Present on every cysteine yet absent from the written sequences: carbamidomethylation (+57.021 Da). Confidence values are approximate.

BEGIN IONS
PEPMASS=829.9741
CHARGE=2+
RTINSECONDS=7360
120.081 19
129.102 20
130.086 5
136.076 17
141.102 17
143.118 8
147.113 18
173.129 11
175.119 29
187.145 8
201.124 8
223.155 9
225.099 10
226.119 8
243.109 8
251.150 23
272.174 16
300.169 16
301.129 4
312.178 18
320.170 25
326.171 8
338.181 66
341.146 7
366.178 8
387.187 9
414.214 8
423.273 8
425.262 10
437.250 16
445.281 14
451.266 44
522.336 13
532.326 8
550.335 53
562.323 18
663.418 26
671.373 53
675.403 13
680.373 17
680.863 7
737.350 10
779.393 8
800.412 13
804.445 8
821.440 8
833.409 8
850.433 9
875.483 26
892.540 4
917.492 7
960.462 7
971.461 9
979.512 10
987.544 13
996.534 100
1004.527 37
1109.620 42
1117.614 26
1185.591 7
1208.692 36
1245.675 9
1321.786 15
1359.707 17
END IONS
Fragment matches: y1-H2O (129.102); y1-NH3 (130.086); y1 (147.113); a2 (173.129); b2 (201.124); int. HL-CO (223.155); int. SH (225.099); int. HL (251.150); b3-H2O (320.170); int. PVQ[Deamidated] (326.171); b3 (338.181); int. PEN (341.146); a4 (423.273); int. SHLV (437.250); y4 (445.281); b4 (451.266); a5 (522.336); b5-H2O (532.326); b5 (550.335); b6 (663.418); y6 (671.373); y7 (800.412); y9-NH3 (979.512); y9 (996.534); y10 (1109.620); y11 (1208.692); y12 (1321.786)
Sequences that fit:
1. ISHLVLPVQ[Deamidated]PENALK - near certain
Modified residues: deamidation on Q9 | Calculated mass: 1657.9403 Da | Mass error: -4.0 ppm | Protein's organism: Homo sapiens | Residues whose order the peaks leave open: I1-S2, P7-V8, P10-E11, N12-L14

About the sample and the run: Species sampled: Homo sapiens. Sample conditions: run type: fraction series; strain: HEK293; material: cells; dose: 250 µg peptide; fraction: 06. Digestion of the proteins employed trypsin. Fragmentation: HCD.